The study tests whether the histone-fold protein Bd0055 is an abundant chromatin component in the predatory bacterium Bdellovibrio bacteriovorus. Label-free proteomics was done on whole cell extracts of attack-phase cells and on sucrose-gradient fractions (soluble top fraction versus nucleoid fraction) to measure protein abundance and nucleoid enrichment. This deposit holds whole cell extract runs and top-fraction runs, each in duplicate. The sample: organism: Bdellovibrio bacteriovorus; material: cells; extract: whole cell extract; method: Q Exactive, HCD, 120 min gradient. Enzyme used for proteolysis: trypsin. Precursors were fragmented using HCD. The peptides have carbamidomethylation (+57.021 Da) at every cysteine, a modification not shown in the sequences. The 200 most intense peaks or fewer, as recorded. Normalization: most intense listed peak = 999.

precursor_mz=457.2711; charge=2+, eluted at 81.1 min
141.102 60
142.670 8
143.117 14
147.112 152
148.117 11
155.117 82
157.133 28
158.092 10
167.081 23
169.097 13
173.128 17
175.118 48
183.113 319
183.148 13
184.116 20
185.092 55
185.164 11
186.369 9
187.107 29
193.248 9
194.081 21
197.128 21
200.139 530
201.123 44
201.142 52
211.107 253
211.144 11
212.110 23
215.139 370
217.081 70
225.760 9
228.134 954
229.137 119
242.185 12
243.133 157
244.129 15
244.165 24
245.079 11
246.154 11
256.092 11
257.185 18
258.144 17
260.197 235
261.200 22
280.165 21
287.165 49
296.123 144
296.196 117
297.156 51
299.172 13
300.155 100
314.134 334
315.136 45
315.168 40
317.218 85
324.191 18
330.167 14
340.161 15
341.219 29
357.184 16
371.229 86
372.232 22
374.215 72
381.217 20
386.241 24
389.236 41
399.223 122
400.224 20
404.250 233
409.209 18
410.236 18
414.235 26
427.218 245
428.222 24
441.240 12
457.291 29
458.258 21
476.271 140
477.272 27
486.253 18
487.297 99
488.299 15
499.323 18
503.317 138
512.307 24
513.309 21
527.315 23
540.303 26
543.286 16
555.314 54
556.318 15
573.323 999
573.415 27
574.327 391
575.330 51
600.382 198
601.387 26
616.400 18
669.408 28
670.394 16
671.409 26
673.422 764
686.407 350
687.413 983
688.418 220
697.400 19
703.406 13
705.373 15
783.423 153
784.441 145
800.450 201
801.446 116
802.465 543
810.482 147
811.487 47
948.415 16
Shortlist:
1) LNLPSEIK - fairly confident
Mods: none | Elemental formula: C41H72N10O13 | Calculated mass: 912.5280 Da | Error: -0.4 ppm | Bond coverage: 7 of 7 | Order not shown by the fragments: none
Fragment assignments: 147.112 y1 | 148.117 y1 isotope | 200.139 a2 | 201.142 a2 isotope | 211.107 b2-NH3 | 212.110 b2-NH3 isotope | 228.134 b2 | 229.137 b2 isotope | 242.185 y2-H2O | 260.197 y2 | 261.200 y2 isotope | 287.165 y5++ | 296.123 int(PSE-H2O) | 314.134 int(PSE) | 315.136 int(PSE) isotope | 324.191 b3-NH3 | 330.167 int(SEI) | 341.219 b3 | 371.229 y3-H2O | 372.232 y3-H2O isotope | 389.236 y3 | 427.218 int(LPSE) | 428.222 int(LPSE) isotope | 458.258 y4-H2O | 476.271 y4 | 477.272 y4 isotope | 555.314 y5-H2O | 556.318 y5-H2O isotope | 573.323 y5 | 574.327 y5 isotope | 575.330 y5 2nd isotope | 686.407 y6 | 783.423 y7-NH3 | 800.450 y7 | 801.446 y7 isotope
Apparently also in the isolation window: NLSLLQAR/2 at m/z 457.77, with 175.118 y1 | 246.154 y2 | 315.168 b3 | 374.215 y3 | 487.297 y4 | 600.382 y5 | 687.413 y6